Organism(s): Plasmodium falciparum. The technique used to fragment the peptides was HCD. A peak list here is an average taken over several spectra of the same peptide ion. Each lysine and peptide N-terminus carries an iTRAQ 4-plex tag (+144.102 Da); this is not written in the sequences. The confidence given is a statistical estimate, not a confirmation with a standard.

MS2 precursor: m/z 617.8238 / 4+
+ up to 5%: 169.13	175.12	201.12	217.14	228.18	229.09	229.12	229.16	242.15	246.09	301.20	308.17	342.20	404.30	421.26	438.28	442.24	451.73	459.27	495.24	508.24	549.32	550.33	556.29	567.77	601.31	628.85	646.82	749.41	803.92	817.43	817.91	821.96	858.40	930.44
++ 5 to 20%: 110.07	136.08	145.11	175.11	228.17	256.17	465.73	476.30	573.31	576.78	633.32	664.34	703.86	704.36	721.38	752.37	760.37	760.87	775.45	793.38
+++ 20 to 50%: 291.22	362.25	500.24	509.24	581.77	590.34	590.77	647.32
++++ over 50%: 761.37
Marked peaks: 761.37 [b11 2+], 647.32 [b9 2+], 590.77 [b8 2+], 581.77 [b8-H2O 2+], 509.24 [b7 2+], 291.22 [y1], 590.34 [y4], 362.25 [y2], 500.24 [b7-H2O 2+], 476.30 [y3], 704.36 [y5-NH3], 721.38 [y5], 573.31 [y4-NH3], 664.34 [b4], 465.73 [b6 2+], 793.38 [b5], 110.07 [imm. H], 703.86 [b10 2+], 136.08 [imm. Y], 752.37 [b11-H2O 2+], 145.11 [whole tag], 459.27 [y3-NH3], 817.91 [b12 2+], 549.32 [b3], 229.12 [ID internal], 246.09 [MN internal], 242.15 [IQ internal], 930.44 [b6], 342.20 [IID internal], 229.09 [NN internal], 308.17 [b1], 201.12 [ID-CO internal], 817.43 [y6-NH3], 421.26 [b2]
First choice: YIQDEHSYIIDILMNNAK
Confidence: 0.99
PTMs: only the fixed ones | Chemical formula: C105[13C]6H174N26[15N]2O33S | Monoisotopic mass: 2467.2661 Da | Matched intensity: 79%